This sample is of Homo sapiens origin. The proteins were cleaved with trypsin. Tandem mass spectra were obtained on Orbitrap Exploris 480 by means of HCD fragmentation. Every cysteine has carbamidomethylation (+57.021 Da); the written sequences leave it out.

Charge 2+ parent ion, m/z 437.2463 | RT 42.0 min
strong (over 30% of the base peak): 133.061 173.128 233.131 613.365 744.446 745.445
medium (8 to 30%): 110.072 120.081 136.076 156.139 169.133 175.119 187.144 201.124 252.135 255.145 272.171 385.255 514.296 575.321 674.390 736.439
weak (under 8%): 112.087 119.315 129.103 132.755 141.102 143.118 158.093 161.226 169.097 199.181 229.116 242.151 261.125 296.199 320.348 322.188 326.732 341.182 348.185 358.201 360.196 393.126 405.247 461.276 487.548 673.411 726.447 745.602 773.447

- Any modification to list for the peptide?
  Yep: oxidation on M1.

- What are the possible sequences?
  M[+15.9949]IVEIPR
Confidence in the match: 99%

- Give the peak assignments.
  R-NH3 immonium = 112.087; y1-NH3 = 158.093; y1 = 175.119; a2 = 233.131; y2-NH3 = 255.145; b2 = 261.125; y2 = 272.171; b3-CH4SO = 296.199; b3 = 360.196; y3 = 385.255; precursor-CH4SO 2+ = 405.247; y4 = 514.296; y5 = 613.365; y6 = 726.447

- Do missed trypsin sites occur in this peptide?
  Missed cleavages: none.